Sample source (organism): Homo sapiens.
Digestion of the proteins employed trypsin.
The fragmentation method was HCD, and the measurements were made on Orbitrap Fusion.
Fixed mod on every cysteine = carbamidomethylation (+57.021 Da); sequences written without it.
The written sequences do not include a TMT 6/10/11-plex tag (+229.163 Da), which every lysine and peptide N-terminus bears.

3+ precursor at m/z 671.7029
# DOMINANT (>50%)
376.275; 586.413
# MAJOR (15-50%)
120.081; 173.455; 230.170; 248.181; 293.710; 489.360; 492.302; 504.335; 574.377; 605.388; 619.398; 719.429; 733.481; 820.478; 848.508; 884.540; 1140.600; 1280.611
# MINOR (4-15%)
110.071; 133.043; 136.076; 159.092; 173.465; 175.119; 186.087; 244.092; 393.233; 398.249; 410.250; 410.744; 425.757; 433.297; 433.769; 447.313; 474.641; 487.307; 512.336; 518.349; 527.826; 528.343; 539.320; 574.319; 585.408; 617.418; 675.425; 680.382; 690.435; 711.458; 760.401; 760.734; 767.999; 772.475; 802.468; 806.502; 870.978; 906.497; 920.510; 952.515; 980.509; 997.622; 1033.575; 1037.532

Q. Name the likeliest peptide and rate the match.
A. YVINTCGQDFPLK (near certain)

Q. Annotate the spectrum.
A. y3 586.413, y1 376.275, cleaved tag 230.170, b4 719.429, b2 492.302, b3 605.388, y2 489.360, F immonium 120.081, y4 733.481, b5 820.478, y3 2+ 293.710, b9 1280.611, y5 848.508, b6 980.509, C(cam) immonium 133.043, b1 393.233, Y immonium 136.076, b5-H2O 802.468, b7 1037.532, a6 952.515, internal QD 244.092, internal GQ 186.087

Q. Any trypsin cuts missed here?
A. No site was missed.

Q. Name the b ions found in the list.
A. b1, b2, b3, b4, b5, b6, b7 and b9.

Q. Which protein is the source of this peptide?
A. N-acetyllactosaminide beta-1,6-N-acetylglucosaminyl-transferase (GCNT2, Q8N0V5), residues 186 to 198.

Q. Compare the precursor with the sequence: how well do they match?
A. Error in ppm: +3.1 (calculated m/z 671.7008).